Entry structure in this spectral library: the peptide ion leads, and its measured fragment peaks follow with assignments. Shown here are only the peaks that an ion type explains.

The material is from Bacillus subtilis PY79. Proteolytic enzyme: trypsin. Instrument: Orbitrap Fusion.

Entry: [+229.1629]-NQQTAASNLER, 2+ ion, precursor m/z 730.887
<pre>
158.093	5 (y1-NH3)
175.120	31 (y1)
230.171	34 (whole tag)
287.136	3 (y2-NH3)
304.163	3 (y2)
316.219	9 (a1)
344.215	18 (b1)
400.221	3 (y3-NH3)
417.248	4 (y3)
444.278	8 (a2)
472.274	13 (b2)
514.265	4 (y4-NH3)
531.291	3 (y4)
572.337	4 (a3)
600.333	16 (b3)
618.323	5 (y5)
673.385	4 (a4)
683.371	4 (b4-H2O)
689.359	6 (y6)
701.381	13 (b4)
721.882	4 (precursor-H2O^2)
722.376	13 (precursor-NH3^2)
744.421	3 (a5)
754.406	3 (b5-H2O)
755.391	3 (b5-NH3)
760.398	10 (y7)
772.418	21 (b5)
815.462	3 (a6)
843.454	16 (b6)
861.446	16 (y8)
912.477	4 (b7-H2O)
930.488	9 (b7)
972.477	2 (y9-NH3)
989.504	11 (y9)
1026.517	4 (b8-H2O)
1027.506	4 (b8-NH3)
1044.530	18 (b8)
1100.534	7 (y10-NH3)
1117.563	14 (y10)
1460.771	100 (precursor)
</pre>
Posterior probability: 99%

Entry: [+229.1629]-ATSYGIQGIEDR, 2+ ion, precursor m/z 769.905
<pre>
101.071	2 (imm(Q))
112.087	3 (imm(R-NH3))
136.076	3 (imm(Y))
143.118	3 (internal GI-CO)
158.093	6 (y1-NH3)
171.113	2 (internal GI)
175.119	38 (y1)
186.088	3 (internal QG)
230.171	33 (whole tag)
273.120	6 (y2-NH3)
273.213	11 (a1)
290.146	16 (y2)
299.172	4 (internal GIQ)
301.208	15 (b1)
374.261	4 (a2)
402.163	3 (y3-NH3)
402.256	9 (b2)
419.190	3 (y3)
461.293	3 (a3)
471.277	3 (b3-H2O)
489.288	12 (b3)
589.296	6 (y5)
624.357	7 (a4)
634.342	2 (b4-H2O)
652.353	11 (b4)
700.328	4 (y6-NH3)
709.374	45 (b5)
717.355	3 (y6)
794.463	11 (a6)
822.458	18 (b6)
830.439	3 (y7)
887.460	11 (y8)
922.523	3 (a7)
950.517	13 (b7)
1007.538	24 (b8)
1050.523	8 (y9)
1092.630	2 (a9)
1120.621	3 (b9)
1137.555	14 (y10)
1238.603	22 (y11)
1249.663	3 (b10)
1538.805	100 (precursor)
</pre>
Posterior probability: 99%

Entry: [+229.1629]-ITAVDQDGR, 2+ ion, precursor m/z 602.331
<pre>
112.087	3 (imm(R-NH3))
158.092	10 (y1-NH3)
175.119	12 (y1)
215.114	7 (y2-NH3)
230.170	100 (whole tag)
232.140	81 (y2)
315.260	23 (a1)
330.141	5 (y3-NH3)
343.255	20 (b1)
347.168	5 (y3)
359.120	2 (internal DQD)
444.302	16 (b2)
457.216	5 (y4-H2O)
458.199	8 (y4-NH3)
475.227	38 (y4)
487.345	6 (a3)
497.330	3 (b3-H2O)
515.340	33 (b3)
573.228	3 (y5-NH3)
586.414	5 (a4)
590.255	4 (y5)
614.409	19 (b4)
689.322	4 (y6)
729.436	41 (b5)
760.362	7 (y7)
857.492	4 (b6)
861.408	29 (y8)
972.522	25 (b7)
</pre>
Posterior probability: 99%

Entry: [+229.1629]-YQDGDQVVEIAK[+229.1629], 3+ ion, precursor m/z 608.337
<pre>
101.071	4 (imm(Q))
102.055	3 (imm(E))
136.076	9 (imm(Y))
173.056	4 (internal DG)
201.124	6 (internal VE-CO)
229.119	6 (internal VE)
230.171	22 (whole tag)
244.093	3 (internal QD)
288.083	3 (internal DGD)
376.276	44 (y1)
393.234	12 (b1)
447.314	60 (y2)
521.293	21 (b2)
560.398	32 (y3)
619.293	2 (b3-NH3)
636.320	29 (b3)
671.430	7 (y4-H2O)
676.316	5 (b4-NH3)
689.441	37 (y4)
693.342	18 (b4)
788.509	20 (y5)
790.358	2 (b5-H2O)
808.369	70 (b5)
887.577	2 (y6)
908.432	14 (a6)
918.418	4 (b6-H2O)
936.427	100 (b6)
1007.501	9 (a7)
1035.495	35 (b7)
1134.564	5 (b8)
1263.605	6 (b9)
</pre>
Posterior probability: 99%

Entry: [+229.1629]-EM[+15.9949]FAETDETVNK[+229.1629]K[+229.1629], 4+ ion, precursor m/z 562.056
<pre>
102.055	9 (imm(E))
120.081	37 (imm(F))
217.082	10 (internal TD)
230.171	34 (whole tag)
245.077	6 (internal DE)
328.115	7 (internal ETD-H2O)
346.125	5 (internal ETD)
359.214	27 (b1)
376.277	30 (y1)
442.251	24 (b2-CH4SO)
506.250	100 (b2)
589.320	21 (b3-CH4SO)
625.324	44 (a3)
653.319	95 (b3)
660.358	23 (b4-CH4SO)
696.361	6 (a4)
724.356	49 (b4)
733.536	19 (y2)
789.401	21 (b5-CH4SO)
825.404	6 (a5)
847.579	93 (y3)
853.399	32 (b5)
946.647	76 (y4)
954.447	6 (b6)
1005.475	9 (b7-CH4SO)
1029.683	5 (y5-H2O)
1047.696	98 (y5)
1069.474	8 (b7)
1158.728	36 (y6-H2O)
1176.739	78 (y6)
1273.755	13 (y7-H2O)
1291.761	68 (y7)
1374.804	12 (y8-H2O)
1392.814	60 (y8)
1503.846	28 (y9-H2O)
1521.845	37 (y9)
</pre>
Posterior probability: 99%